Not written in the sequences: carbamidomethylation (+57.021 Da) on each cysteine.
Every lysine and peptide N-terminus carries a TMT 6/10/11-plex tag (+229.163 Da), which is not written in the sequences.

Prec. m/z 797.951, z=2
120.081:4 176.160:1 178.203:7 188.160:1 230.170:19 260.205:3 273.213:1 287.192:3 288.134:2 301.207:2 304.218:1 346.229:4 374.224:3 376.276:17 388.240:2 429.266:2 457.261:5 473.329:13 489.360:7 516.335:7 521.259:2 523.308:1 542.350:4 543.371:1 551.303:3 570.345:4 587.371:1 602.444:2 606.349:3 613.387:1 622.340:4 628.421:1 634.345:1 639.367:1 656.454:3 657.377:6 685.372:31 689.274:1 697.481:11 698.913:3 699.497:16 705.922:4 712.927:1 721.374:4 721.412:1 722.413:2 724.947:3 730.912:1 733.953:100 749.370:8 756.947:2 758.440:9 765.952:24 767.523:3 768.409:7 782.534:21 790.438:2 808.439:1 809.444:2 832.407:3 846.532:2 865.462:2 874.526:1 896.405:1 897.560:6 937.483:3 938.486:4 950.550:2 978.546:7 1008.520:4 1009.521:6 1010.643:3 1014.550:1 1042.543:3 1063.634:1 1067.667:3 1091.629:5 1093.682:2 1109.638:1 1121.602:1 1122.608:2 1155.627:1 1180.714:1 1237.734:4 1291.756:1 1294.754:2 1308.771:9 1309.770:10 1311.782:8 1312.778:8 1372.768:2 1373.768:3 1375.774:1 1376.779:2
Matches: {"GSM(ox)IDM(ox)PLLK": "very likely, 90%"}
Modifications: oxidation on M3 and oxidation on M6
Calculated monoisotopic mass: 1593.8876 Da
Bonds covered: 9 of 9
Neutral mass: 1593.887 Da
Stretches of unproven order: none
Annotation: tag ion (230.17), b1 (287.19), a2 (346.23), b2 (374.22), y1 (376.28), b3-CH4SO (457.26), y2 (489.36), b3 (521.26), b4-CH4SO (570.35), y3 (602.44), a4 (606.35), b4 (634.35), b5-CH4SO (685.37), y4 (699.50), a5 (721.37), b5 (749.37), p-CH4SO++ (765.95), y5-CH4SO (782.53), b6-CH4SO (832.41), y5 (846.53), b6 (896.41), y6-CH4SO (897.56), y7-CH4SO (1010.64), b8-CH4SO (1042.54), b9-CH4SO (1155.63)
Probable second peptide in the scan: ASYAVSEAIPK (2+, m/z 797.47): b2 (388.24), y2 (473.33), b3 (551.30), b4 (622.34), b5 (721.41), b6 (808.44), b7 (937.48), b8 (1008.52), b9 (1121.60)

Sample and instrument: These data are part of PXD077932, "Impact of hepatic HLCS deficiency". The sample originates from Mus musculus. Conditions of this sample: run type: fraction series; material: liver; genotype: Hlcs floxed; time: 24 h fasted; tmt mix: eGFP-injected control and iCre-injected Hlcs liver knockout; fraction: 4. Digestion protease: trypsin. Mass spectrometer: Orbitrap Fusion Lumos. Fragmentation method: HCD.